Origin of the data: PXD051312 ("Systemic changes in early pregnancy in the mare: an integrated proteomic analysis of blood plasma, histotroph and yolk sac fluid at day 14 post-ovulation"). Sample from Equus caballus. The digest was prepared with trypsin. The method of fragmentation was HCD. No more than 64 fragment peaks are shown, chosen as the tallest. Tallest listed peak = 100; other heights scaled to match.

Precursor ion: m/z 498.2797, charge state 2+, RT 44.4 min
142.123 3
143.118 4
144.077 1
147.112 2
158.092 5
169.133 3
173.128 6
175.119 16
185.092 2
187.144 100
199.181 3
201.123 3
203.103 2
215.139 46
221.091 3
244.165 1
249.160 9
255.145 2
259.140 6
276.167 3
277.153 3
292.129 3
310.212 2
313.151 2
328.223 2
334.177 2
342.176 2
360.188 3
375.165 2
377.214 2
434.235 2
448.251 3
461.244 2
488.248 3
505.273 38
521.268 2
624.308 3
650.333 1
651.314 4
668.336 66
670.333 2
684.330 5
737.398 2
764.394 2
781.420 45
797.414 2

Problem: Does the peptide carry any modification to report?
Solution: No.

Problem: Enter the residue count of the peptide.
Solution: 8 residues.

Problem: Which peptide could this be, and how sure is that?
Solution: TLIYSDKR
Confidence: 0.98

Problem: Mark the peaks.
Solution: 175.119 -> y1, 505.273 -> y4, 668.336 -> y5, 781.420 -> y6, 215.139 -> b2, 328.223 -> b3, 158.092 -> y1-NH3, 488.248 -> y4-NH3, 651.314 -> y5-NH3, 764.394 -> y6-NH3, 310.212 -> b3-H2O, 187.144 -> a2, 249.160 -> internal IY-CO, 277.153 -> internal IY

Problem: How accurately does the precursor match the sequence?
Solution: The theoretical m/z is 498.2796, which gives an error of +0.1 ppm.

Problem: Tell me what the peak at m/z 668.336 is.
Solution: Peak m/z 668.336 -> y5: the last 5 residues (YSDKR), charge 1+.

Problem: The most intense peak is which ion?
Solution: The peak at m/z 187.144 is the ion a2, which here means the first 2 residues (TL), charge 1+, minus CO.

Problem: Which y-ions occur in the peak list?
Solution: y1, y4, y5 and y6.